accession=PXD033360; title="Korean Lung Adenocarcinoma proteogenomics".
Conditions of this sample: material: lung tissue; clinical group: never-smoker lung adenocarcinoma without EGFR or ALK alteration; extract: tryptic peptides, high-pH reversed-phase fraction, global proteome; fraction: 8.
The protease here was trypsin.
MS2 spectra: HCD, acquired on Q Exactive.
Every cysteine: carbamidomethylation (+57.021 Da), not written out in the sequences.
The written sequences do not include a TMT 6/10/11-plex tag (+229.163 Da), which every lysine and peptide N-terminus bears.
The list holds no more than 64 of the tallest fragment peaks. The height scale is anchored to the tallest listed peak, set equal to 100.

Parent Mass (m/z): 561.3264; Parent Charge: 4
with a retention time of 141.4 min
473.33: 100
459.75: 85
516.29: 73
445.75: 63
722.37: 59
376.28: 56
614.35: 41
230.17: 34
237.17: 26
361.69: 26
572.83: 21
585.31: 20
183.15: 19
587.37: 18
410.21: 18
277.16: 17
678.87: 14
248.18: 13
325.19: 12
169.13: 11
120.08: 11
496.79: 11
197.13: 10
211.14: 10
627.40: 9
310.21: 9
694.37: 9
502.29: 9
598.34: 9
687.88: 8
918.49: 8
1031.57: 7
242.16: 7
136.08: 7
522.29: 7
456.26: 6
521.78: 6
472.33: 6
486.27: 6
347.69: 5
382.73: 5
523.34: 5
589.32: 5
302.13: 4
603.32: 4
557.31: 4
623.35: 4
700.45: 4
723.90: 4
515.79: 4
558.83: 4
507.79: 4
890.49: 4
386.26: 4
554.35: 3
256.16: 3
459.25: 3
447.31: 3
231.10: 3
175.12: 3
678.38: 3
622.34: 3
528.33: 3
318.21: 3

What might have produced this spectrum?
#1 PEEHPVLLTEAPLNPK [99%]

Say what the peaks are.
169.13 -> internal-PV-CO, 183.15 -> internal-PL-CO, 197.13 -> internal-PV, 211.14 -> internal-PL, 230.17 -> whole tag, 231.10 -> internal-TE, 237.17 -> y2²⁺, 302.13 -> internal-TEA, 310.21 -> internal-PVL, 325.19 -> internal-PLN, 361.69 -> b4²⁺, 376.28 -> y1, 410.21 -> b5²⁺, 456.26 -> b2, 459.75 -> b6²⁺, 473.33 -> y2, 516.29 -> b7²⁺, 557.31 -> a3, 572.83 -> b8²⁺, 585.31 -> b3, 587.37 -> y3, 614.35 -> b9-H2O²⁺, 623.35 -> b9²⁺, 678.87 -> b10-H2O²⁺, 687.88 -> b10²⁺, 694.37 -> a4, 700.45 -> y4, 722.37 -> b4, 890.49 -> a6, 918.49 -> b6, 1031.57 -> b7

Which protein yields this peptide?
Actin, cytoplasmic 2 (ACTG1, P63261), residues 98 to 113; number of other genes with the same peptide: 1.

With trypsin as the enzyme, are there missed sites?
There are none.

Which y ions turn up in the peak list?
y1, y2, y3 and y4.